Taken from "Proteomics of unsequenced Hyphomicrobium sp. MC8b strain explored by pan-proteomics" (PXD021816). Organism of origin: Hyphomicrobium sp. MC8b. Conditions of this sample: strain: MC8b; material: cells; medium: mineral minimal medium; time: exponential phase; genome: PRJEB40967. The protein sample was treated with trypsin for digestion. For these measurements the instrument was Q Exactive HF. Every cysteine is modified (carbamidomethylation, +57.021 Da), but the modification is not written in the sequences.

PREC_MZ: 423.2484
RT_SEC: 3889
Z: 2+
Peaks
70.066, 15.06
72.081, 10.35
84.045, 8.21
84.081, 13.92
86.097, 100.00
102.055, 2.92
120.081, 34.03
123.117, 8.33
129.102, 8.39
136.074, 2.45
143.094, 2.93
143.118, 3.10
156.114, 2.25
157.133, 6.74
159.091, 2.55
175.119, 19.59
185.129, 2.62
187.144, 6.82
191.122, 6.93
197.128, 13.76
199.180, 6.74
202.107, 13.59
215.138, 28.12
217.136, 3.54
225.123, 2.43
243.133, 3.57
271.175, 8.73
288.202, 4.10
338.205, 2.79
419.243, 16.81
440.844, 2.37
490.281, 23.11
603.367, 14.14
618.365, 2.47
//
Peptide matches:
  ELLAMLR: 0.99
Formula: C37H68N10O10S; Precursor error: -2.1 ppm; Matched intensity: 60%; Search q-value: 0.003; Source protein: Agmatinase (SAMN04488557_3695, A0A1I7NV26); Order not shown by the fragments: E1-L2
Fragment annotation: immonium L/I 86.10, a2 215.14, y4 490.28, y1 175.12, y3 419.24, y5 603.37, y2-17 271.18, immonium E-18 84.05, internal LA-28 157.13, y2 288.20, b2 243.13, a1 102.06, b3-18 338.21, internal LA 185.13, b2-18 225.12